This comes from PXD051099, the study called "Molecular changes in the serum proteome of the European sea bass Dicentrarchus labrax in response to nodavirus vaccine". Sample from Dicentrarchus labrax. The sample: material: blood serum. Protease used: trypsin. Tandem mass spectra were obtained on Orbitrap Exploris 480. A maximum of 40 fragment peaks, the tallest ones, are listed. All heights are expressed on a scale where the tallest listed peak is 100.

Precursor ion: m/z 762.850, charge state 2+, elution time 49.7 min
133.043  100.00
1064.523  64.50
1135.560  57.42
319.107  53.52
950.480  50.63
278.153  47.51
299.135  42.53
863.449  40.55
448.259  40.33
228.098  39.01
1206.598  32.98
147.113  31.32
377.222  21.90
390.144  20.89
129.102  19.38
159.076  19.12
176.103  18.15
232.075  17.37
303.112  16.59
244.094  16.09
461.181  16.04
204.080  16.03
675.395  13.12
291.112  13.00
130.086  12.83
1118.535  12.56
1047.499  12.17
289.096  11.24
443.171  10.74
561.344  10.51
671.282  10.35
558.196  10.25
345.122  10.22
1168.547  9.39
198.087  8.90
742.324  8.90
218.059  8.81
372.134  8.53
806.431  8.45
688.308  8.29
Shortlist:
1. TGC[Carbamidomethyl]AANSGMNIAVMK (99%)
Formula: C60H105N19O21S3
Explained intensity: 81%
Bond coverage: 12 of 14
Source protein: C1q domain-containing protein (LOC127368403, A0A8C4E9R9)
Organism: Dicentrarchus labrax
Peptide ends: one end was not made by the enzyme
Ions assigned: 129.102 y1-H2O, 130.086 y1-NH3, 133.043 immonium C(cam), 147.113 y1, 159.076 b2, 204.080 C[Carbamidomethyl]A-CO internal, 218.059 GC[Carbamidomethyl] internal, 232.075 C[Carbamidomethyl]A internal, 278.153 y2, 289.096 GC[Carbamidomethyl]A internal, 291.112 a3, 303.112 C[Carbamidomethyl]AA internal, 319.107 b3, 372.134 b4-H2O, 377.222 y3, 390.144 b4, 443.171 b5-H2O, 448.259 y4, 461.181 b5, 558.196 b6-NH3, 561.344 y5, 806.431 y7, 863.449 y8, 950.480 y9, 1047.499 y10-NH3, 1064.523 y10, 1118.535 y11-NH3, 1135.560 y11, 1206.598 y12